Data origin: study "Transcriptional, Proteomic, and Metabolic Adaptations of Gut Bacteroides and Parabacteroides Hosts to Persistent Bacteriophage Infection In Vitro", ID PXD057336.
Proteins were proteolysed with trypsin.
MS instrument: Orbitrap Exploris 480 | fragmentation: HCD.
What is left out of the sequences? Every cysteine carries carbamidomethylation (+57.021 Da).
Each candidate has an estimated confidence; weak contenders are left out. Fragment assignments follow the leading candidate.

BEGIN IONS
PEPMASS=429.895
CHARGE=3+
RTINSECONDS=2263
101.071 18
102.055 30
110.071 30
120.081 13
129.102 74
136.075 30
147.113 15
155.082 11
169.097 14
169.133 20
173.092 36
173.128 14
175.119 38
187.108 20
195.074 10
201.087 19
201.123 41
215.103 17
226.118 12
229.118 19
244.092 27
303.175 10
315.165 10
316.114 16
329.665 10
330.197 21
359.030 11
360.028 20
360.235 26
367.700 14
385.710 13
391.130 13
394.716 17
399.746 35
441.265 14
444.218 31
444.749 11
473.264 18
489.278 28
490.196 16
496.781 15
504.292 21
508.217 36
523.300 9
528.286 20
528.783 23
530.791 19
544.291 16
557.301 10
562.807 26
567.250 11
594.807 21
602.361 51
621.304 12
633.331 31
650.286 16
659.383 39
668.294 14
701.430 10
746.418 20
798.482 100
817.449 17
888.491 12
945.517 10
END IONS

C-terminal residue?
Arginine (R)

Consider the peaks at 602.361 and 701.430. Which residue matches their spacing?
Gap: 99.069 | Match: valine (V) | Residue mass: 99.068

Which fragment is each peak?
immonium Q at 101.071, immonium E at 102.055, y1 at 175.119, a2 at 187.108, b2 at 215.103, a3 at 315.165, y3 at 360.235, internal DQM[Oxidation] at 391.130, y7++ at 399.746, y8-CH4SO++ at 441.265, y8++ at 473.264, y4 at 489.278, b4 at 490.196, y9-H2O++ at 528.286, y9-NH3++ at 528.783, y10-CH4SO++ at 562.807, y10++ at 594.807, y5 at 602.361, y6 at 701.430, y7 at 798.482, y8 at 945.517

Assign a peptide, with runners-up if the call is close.
VDQM[Oxidation]PVLEGKR
Estimated confidence: confident, 99%
Apparently also in the isolation window: VEATAAIEGSGKR [z=3] - b2 at 229.118, y5 at 504.292, y6 at 633.331, y7 at 746.418, y8 at 817.449, y9 at 888.491